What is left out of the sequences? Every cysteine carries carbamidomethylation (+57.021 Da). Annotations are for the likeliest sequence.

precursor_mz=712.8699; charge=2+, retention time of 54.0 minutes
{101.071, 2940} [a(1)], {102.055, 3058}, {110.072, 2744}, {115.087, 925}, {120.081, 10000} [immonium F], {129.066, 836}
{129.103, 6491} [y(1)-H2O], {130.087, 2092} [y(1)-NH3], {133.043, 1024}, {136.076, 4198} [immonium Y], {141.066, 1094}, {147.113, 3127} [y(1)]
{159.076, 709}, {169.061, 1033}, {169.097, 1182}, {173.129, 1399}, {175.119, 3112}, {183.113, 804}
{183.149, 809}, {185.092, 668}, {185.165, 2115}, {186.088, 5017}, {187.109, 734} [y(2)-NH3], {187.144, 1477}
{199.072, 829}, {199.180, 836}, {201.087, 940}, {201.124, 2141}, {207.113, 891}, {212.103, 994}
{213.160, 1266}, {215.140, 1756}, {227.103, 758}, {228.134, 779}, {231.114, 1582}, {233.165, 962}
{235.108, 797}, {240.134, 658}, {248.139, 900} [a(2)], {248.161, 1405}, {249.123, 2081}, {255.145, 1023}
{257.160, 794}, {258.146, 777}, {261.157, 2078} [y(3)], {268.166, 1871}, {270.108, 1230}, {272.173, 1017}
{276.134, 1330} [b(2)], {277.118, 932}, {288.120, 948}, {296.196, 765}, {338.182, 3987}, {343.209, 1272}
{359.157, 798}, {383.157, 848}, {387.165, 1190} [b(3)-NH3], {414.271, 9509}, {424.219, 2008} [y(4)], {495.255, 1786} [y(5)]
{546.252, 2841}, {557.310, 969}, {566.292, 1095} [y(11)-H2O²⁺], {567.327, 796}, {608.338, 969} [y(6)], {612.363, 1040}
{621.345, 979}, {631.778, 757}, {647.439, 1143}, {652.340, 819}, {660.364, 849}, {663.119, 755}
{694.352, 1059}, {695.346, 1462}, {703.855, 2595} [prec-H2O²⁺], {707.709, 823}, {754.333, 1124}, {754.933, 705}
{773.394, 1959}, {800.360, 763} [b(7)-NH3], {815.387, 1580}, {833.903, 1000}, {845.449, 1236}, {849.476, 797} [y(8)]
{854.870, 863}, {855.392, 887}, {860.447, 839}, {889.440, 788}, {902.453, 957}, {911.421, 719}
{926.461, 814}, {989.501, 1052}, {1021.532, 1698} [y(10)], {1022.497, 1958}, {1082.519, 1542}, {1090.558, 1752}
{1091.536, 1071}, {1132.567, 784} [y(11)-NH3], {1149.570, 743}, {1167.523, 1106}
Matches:
1) QFQGDQLLAYGGK - 0.90
Mods: none; Formula: C64H97N17O20; Calculated mass: 1423.7096 Da; Precursor error: +11.0 ppm; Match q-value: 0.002

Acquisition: Species in the dataset: Homo sapiens and Mus musculus. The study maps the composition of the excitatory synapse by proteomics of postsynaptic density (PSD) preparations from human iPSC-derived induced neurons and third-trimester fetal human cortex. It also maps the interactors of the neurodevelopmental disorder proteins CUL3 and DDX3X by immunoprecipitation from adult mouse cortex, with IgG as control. Conditions of this sample: strain: hiPSC-derived induced neurons; material: induced neurons; time: 3 weeks; extract: postsynaptic density fraction. Digestion was done with trypsin. The instrument was Q Exactive, and the fragmentation method was HCD.